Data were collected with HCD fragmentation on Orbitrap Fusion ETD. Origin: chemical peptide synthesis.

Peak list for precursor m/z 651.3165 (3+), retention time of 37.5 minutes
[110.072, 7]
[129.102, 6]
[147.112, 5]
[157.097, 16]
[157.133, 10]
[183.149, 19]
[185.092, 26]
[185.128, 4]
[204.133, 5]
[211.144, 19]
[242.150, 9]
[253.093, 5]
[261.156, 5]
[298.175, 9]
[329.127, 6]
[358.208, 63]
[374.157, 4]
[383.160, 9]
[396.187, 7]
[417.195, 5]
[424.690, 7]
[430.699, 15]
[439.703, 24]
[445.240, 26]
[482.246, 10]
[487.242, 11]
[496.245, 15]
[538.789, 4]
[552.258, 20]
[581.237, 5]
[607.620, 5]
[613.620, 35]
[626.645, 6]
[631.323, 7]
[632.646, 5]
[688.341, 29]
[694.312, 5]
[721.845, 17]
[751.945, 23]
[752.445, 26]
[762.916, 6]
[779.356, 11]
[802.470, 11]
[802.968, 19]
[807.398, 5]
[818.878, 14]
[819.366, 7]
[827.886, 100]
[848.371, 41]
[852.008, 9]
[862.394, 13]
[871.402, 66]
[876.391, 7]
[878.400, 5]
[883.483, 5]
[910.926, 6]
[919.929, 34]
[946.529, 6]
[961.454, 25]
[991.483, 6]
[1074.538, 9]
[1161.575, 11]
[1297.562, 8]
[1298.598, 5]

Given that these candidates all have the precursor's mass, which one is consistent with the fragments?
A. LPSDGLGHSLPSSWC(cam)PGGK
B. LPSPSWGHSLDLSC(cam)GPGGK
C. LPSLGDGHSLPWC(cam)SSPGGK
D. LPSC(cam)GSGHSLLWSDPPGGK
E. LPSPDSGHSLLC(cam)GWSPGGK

The answer is E, LPSPDSGHSLLC(cam)GWSPGGK.

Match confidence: very high, 99%
Explained peaks: 827.886 is y(16)++; 871.402 is y(17)++; 358.208 is y(4)+; 848.371 is y(8)+; 613.620 is y(18)+++; 919.929 is y(18)++; 688.341 is y(7)+; 185.092 is internal-PS; 445.240 is y(5)+; 961.454 is y(9)+; 439.703 is b(9)++; 552.258 is y(16)+++; 211.144 is b(2)+; 183.149 is a(2)+; 721.845 is y(14)++; 157.097 is internal-PS-CO; 496.245 is b(10)++; 430.699 is b(9)-H2O++; 818.878 is y(16)-H2O++; 862.394 is y(17)-H2O++; 1161.575 is y(11)+; 487.242 is b(10)-H2O++; 779.356 is y(15)++; 298.175 is b(3)+; 1074.538 is y(10)+; 819.366 is y(16)-NH3++; 110.072 is imm(H); 396.187 is b(8)++; 631.323 is y(6)+; 424.690 is y(8)++; 991.483 is b(10)+; 129.102 is y(1)-H2O+; 910.926 is y(18)-H2O++; 204.133 is y(2)+; 147.112 is y(1)+; 261.156 is y(3)+; 581.237 is internal-PDSGHS; 878.400 is b(9)+